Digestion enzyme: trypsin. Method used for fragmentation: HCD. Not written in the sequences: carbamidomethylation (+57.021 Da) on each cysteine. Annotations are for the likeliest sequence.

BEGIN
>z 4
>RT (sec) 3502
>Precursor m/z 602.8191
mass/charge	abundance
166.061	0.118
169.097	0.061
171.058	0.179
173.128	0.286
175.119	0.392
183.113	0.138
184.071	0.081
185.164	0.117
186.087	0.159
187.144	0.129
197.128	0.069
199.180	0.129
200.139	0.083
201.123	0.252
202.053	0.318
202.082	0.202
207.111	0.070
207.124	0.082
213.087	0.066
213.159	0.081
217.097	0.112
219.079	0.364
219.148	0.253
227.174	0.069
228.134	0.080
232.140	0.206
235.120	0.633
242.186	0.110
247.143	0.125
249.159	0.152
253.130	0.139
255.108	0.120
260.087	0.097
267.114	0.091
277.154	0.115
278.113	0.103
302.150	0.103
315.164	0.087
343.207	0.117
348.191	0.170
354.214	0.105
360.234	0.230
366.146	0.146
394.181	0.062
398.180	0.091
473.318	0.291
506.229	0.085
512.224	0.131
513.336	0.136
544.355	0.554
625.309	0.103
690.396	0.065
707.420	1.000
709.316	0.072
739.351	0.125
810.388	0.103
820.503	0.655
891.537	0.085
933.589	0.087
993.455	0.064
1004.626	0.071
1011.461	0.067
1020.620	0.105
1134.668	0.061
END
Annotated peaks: 175.119 -> y1; 232.140 -> y2; 360.234 -> y3; 473.318 -> y4; 544.355 -> y5; 707.420 -> y6; 354.214 -> y6++; 820.503 -> y7; 933.589 -> y8; 1020.620 -> y9; 1134.668 -> y10; 219.079 -> b2; 366.146 -> b3; 343.207 -> y3-NH3; 690.396 -> y6-NH3; 302.150 -> b3-CH4SO; 173.128 -> internal SI-CO; 183.113 -> internal SI-H2O; 184.071 -> internal NS-H2O; 186.087 -> internal NA; 197.128 -> internal VP; 199.180 -> internal II-CO; 200.139 -> internal NL-CO; 201.123 -> internal SI; 202.082 -> internal NS; 207.124 -> internal PH-CO; 219.148 -> internal FV-CO; 227.174 -> internal II; 228.134 -> internal NL; 235.120 -> internal PH; 242.186 -> internal LK; 247.143 -> internal FV; 249.159 -> internal IY-CO; 277.154 -> internal IY; 278.113 -> internal YN; 315.164 -> internal NSI; 348.191 -> internal IYA; 394.181 -> internal M(+15.99)FV; 398.180 -> internal PHY; 512.224 -> internal PHYN; 625.309 -> internal PHYNL; 739.351 -> internal PHYNLN
Putative peptide: AM(+15.99)FVPHYNLNANSIIYALKGR 0.50; else AM(+15.99)FVPHYNLNANSILYALKGR 0.50
Precursor neutral mass: 2407.247 Da